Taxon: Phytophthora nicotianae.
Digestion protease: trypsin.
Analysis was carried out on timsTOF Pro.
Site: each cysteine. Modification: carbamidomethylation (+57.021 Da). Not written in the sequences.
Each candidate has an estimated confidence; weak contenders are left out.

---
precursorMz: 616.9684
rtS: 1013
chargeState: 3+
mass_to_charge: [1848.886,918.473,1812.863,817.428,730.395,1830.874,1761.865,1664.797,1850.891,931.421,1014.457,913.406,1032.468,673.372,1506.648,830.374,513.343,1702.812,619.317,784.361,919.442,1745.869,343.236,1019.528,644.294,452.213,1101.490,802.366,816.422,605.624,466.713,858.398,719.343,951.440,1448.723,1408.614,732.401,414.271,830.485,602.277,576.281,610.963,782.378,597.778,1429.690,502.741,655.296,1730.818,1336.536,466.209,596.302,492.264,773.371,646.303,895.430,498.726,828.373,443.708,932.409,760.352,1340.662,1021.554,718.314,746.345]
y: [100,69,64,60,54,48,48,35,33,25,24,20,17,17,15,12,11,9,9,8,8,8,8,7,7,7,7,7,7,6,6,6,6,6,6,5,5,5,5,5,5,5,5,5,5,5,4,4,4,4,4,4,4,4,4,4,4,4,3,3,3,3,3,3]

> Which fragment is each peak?
m/z 343.236: y3
m/z 414.271: y4
m/z 513.343: y5
m/z 673.372: y6
m/z 730.395: y7
m/z 817.428: y8
m/z 918.473: y9
m/z 1019.528: y10
m/z 1448.723: y13
m/z 782.378: y14^2+
m/z 1664.797: y15
m/z 1761.865: y16
m/z 644.294: b6
m/z 830.374: b7
m/z 931.421: b8
m/z 466.209: b8^2+
m/z 1032.468: b9
m/z 1336.536: b12
m/z 718.314: b13^2+
m/z 1506.648: b14
m/z 802.366: b15^2+
m/z 773.371: y14-18^2+
m/z 913.406: b8-18
m/z 1014.457: b9-18
m/z 1101.490: b10-18
m/z 610.963: prec-18^3+
m/z 1848.886: prec

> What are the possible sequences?
SPTDKDWTTSGCVAPVK (99%)

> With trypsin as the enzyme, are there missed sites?
1; cleavage was missed after K5.

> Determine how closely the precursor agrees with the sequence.
Calculated m/z 616.9647 implies an error of +5.9 ppm.

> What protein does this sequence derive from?
Cruzipain (AM587_10007846, A0A0W8CS43), residues 140 to 156; number of other genes with the same peptide: 2.